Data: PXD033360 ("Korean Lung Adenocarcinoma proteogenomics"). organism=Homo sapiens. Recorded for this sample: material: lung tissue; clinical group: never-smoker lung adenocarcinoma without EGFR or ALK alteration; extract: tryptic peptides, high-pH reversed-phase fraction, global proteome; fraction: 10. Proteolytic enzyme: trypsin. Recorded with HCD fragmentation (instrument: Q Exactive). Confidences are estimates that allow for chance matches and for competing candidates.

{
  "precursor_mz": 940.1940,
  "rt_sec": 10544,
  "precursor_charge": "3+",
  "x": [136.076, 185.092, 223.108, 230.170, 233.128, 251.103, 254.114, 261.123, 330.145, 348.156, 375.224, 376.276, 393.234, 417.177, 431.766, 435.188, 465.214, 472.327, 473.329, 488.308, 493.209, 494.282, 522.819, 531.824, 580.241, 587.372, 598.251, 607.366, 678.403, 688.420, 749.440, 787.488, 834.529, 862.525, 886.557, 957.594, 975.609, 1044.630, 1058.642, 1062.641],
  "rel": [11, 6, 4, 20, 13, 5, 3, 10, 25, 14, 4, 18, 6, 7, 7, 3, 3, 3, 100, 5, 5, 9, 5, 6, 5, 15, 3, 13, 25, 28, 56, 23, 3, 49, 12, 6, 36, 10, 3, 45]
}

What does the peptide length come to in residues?
Number of residues: 22.

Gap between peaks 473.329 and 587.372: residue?
The spacing comes out at 114.043. That corresponds to asparagine (N), residue mass 114.043.

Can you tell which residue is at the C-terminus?
That is lysine (K).

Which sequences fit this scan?
[TMT6plex]-YTIAALLSPYSYSTTAVVTNPK[TMT6plex]
Conf.: confident, 99%

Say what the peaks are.
136.076 -> Imm-Y | 185.092 -> int(SP) | 223.108 -> int(YS-CO) | 230.170 -> whole tag | 233.128 -> int(PY-CO) | 251.103 -> int(YS) | 261.123 -> int(PY) | 330.145 -> int(SPY-H2O) | 348.156 -> int(SPY) | 376.276 -> y1 | 393.234 -> b1 | 435.188 -> int(SPYS) | 473.329 -> y2 | 494.282 -> b2 | 587.372 -> y3 | 598.251 -> int(PYSYS) | 607.366 -> b3 | 678.403 -> b4 | 688.420 -> y4 | 749.440 -> b5 | 787.488 -> y5 | 834.529 -> a6 | 862.525 -> b6 | 886.557 -> y6 | 957.594 -> y7 | 975.609 -> b7 | 1044.630 -> b8-H2O | 1058.642 -> y8 | 1062.641 -> b8

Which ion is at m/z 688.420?
The ion observed at m/z 688.420 is y4. It represents the last 4 residues (TNPK), charge 1+.